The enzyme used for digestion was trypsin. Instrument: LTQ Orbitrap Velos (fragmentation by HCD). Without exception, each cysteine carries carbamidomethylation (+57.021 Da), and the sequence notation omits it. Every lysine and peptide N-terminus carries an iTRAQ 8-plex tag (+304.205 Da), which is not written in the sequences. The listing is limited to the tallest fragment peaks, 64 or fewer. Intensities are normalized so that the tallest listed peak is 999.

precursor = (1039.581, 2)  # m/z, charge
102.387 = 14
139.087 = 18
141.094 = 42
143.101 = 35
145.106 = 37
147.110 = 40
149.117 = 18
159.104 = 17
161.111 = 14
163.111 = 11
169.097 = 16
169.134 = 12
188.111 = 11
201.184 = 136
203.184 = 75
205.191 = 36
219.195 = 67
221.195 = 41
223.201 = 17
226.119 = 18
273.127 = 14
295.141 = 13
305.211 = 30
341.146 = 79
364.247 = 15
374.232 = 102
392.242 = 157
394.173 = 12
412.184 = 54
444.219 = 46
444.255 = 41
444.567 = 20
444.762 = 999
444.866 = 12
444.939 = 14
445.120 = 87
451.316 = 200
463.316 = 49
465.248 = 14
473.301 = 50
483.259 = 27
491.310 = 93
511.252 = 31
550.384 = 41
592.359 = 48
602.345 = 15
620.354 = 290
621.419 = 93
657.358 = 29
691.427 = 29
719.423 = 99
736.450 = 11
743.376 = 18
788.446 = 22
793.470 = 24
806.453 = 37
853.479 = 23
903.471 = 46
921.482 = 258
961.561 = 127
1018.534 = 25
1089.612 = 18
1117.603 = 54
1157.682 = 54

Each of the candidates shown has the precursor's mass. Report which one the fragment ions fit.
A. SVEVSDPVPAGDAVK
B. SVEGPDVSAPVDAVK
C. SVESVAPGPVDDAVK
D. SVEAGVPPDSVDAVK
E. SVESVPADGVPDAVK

A: SVEVSDPVPAGDAVK. b and y ions that find a matching peak: 15 for A, 7 for B, 8 for C, 7 for D and 9 for E.

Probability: 0.99
Marked peaks: 169.10 = int. PA, 226.12 = int. PAG, 305.21 = tag ion, 341.15 = int. PAGD, 364.25 = a1, 392.24 = b1, 412.18 = int. PAGDA, 451.32 = y1, 463.32 = a2, 473.30 = b2-H2O, 491.31 = b2, 511.25 = int. PAGDAV, 550.38 = y2, 592.36 = a3, 602.35 = b3-H2O, 620.35 = b3, 621.42 = y3, 691.43 = a4, 719.42 = b4, 736.45 = y4, 788.45 = b5-H2O, 793.47 = y5, 806.45 = b5, 903.47 = b6-H2O, 921.48 = b6, 961.56 = y7, 1018.53 = b7, 1089.61 = a8, 1117.60 = b8, 1157.68 = y9